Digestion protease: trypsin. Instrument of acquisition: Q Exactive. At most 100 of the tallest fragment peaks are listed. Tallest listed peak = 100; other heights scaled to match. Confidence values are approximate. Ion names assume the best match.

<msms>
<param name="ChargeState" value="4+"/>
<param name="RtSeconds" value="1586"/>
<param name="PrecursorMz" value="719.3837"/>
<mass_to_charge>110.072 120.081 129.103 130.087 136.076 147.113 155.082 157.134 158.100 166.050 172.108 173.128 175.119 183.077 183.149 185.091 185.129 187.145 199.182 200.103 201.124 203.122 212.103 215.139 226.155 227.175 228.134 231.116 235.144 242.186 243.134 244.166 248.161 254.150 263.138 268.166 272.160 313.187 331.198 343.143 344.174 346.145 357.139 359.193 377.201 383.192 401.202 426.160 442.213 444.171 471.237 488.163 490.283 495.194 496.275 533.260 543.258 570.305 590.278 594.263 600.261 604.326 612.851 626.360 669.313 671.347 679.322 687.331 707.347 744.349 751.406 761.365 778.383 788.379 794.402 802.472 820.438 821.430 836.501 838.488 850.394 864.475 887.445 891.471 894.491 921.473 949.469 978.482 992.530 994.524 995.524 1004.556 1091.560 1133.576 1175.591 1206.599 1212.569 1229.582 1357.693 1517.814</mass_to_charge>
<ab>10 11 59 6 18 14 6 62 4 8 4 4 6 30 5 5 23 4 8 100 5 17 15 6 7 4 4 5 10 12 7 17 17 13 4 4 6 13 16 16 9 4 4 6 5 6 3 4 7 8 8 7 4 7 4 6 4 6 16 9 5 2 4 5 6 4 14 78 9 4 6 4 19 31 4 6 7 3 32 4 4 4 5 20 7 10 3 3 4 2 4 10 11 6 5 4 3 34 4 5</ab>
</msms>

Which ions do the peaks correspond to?
110.07 [imm H]; 129.10 [y1-H2O]; 130.09 [y1-NH3]; 147.11 [y1]; 157.13 [a2]; 185.13 [b2]; 226.16 [y2-H2O]; 244.17 [y2]; 254.15 [int. GTL-H2O]; 272.16 [int. GTL]; 313.19 [y3-H2O]; 331.20 [y3]; 343.14 [int. PNM]; 344.17 [y7++]; 357.14 [int. PGSD]; 401.20 [int. LEGT]; 442.21 [int. PNMV]; 444.17 [int. PGSDS]; 471.24 [int. KPNM]; 495.19 [int. NDQH]; 533.26 [y5]; 543.26 [int. PNMVT]; 590.28 [y6]; 669.31 [y7-H2O]; 679.32 [b6]; 687.33 [y7]; 761.37 [b7-NH3]; 778.38 [b7]; 788.38 [y8]; 887.45 [y9]; 891.47 [b8]; 992.53 [y19++]; 994.52 [b18++]; 1004.56 [b9]; 1212.57 [y12-NH3]; 1229.58 [y12]; 1357.69 [y13]; 1517.81 [b14]

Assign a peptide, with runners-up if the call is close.
1) ALNDQHVLLEGTLLKPNMVTPGSDSPK, confident

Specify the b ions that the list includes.
b2, b6, b7, b8, b9, b14 and b18.

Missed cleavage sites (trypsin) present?
None were missed.

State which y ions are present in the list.
y1, y2, y3, y5, y6, y7, y8, y9, y12, y13 and y19.